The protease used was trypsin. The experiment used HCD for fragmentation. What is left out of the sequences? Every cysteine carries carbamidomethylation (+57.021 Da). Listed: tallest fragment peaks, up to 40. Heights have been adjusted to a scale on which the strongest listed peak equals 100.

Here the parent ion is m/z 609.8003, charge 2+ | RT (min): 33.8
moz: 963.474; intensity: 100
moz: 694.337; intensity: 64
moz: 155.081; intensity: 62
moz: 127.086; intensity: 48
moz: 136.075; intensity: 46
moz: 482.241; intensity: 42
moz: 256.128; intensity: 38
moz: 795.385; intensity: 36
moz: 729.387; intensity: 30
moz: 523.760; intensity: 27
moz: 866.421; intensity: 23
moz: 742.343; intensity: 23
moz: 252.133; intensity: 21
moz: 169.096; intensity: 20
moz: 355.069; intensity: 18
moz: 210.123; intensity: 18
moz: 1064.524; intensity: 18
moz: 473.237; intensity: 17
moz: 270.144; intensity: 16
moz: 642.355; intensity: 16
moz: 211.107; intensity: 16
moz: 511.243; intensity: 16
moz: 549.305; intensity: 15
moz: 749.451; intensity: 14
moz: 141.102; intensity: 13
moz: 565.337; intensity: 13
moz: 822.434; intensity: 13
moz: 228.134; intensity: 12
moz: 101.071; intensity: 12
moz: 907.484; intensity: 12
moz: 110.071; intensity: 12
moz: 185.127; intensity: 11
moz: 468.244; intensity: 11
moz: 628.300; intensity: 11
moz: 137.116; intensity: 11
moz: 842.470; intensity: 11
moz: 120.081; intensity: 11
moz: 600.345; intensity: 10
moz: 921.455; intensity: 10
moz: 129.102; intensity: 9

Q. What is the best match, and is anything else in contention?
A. GPTPATPESFSK
Confidence: confident
Not ruled out: none in contention

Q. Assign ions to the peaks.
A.
imm F 120.081
a2 127.086
y1-18 129.102
int(PA-28) 141.102
b2 155.081
int(PA) 169.096
a3 228.134
int(TPA-18) 252.133
b3 256.128
int(TPA) 270.144
y4 468.244
y9-18(2+) 473.237
y9(2+) 482.241
y10-18(2+) 523.760
y6 694.337
y7 795.385
y8 866.421
y9 963.474
y10 1064.524

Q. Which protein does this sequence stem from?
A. Centromere protein F (CENPF, P49454), residues 2944 to 2955.

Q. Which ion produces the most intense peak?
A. m/z 963.474 is labelled y9, which refers to the last 9 residues (PATPESFSK), charge 1+.

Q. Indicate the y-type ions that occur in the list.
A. y4, y6, y7, y8, y9 and y10.

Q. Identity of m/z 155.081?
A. That peak, m/z 155.081, is b2: the first 2 residues (GP), charge 1+.